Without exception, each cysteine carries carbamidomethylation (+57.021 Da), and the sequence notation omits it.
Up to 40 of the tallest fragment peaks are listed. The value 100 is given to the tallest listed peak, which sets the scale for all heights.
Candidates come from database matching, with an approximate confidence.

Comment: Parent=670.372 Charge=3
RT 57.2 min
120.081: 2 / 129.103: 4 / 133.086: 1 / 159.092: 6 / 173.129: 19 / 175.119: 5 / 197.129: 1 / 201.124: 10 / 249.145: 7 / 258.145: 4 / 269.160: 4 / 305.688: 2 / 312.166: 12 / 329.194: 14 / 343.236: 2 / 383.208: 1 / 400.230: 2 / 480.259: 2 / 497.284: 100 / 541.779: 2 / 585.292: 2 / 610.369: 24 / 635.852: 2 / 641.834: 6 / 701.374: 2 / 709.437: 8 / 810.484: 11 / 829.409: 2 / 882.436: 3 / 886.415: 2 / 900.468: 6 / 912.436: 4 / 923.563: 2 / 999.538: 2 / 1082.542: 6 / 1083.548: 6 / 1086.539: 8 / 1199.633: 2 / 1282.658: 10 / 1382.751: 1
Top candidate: SIGISFHSAWLTVLPAPGR
Conf.: 99%
PTMs: none
Elemental formula: C94H145N25O24
Monoisotopic mass: 2008.0894 Da
Matched intensity: 83%
Precursor neutral mass: 2008.094 Da
Annotation: F immonium at 120.081, W immonium at 159.092, a2 at 173.129, y1 at 175.119, b2 at 201.124, y5^2 at 249.145, b3 at 258.145, y6^2 at 305.688, y3-17 at 312.166, y3 at 329.194, y4-17 at 383.208, y4 at 400.230, y5-17 at 480.259, y5 at 497.284, y6 at 610.369, b12-18^2 at 641.834, y7 at 709.437, y8 at 810.484, y9 at 923.563, b10 at 1086.539, b11 at 1199.633, b12-18 at 1282.658

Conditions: Material from Homo sapiens was analysed. Fragmentation used: HCD.